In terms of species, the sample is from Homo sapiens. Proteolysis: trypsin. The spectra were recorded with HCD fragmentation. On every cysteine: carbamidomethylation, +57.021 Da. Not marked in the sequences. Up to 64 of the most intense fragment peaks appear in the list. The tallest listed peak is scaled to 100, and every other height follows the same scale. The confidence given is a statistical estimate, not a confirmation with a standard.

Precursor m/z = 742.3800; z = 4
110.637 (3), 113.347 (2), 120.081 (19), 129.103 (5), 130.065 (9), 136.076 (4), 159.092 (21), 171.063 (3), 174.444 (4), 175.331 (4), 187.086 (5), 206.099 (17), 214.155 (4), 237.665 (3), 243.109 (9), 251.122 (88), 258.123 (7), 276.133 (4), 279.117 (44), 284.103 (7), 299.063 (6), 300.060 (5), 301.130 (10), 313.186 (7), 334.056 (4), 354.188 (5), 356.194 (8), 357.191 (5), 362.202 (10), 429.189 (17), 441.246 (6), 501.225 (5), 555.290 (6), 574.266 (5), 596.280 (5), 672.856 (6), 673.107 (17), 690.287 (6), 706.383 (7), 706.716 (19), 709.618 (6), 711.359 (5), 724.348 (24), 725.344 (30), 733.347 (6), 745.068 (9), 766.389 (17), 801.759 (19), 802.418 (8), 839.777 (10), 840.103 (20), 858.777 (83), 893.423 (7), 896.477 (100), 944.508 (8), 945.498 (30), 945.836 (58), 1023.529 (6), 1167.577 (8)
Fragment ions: 706.716: y17 3+, 745.068: y18 3+, 801.759: y20 3+, 840.103: y21 3+, 672.856: y23 4+, 945.836: y24 3+, 709.618: y24 4+, 279.117: b2, 356.194: y3-NH3, 1167.577: b20-NH3 2+, 251.122: a2, 357.191: RAE internal, 120.081: immonium F, 159.092: immonium W, 673.107: y23 4+ iso1
Peptide call: MFLGDAVDVFETRRAEAKKWQN[+0.9840]TPR - 60% or MFLGDAVDVFETRRAEAKKWQ[+0.9840]NTPR - 25%
Species: Homo sapiens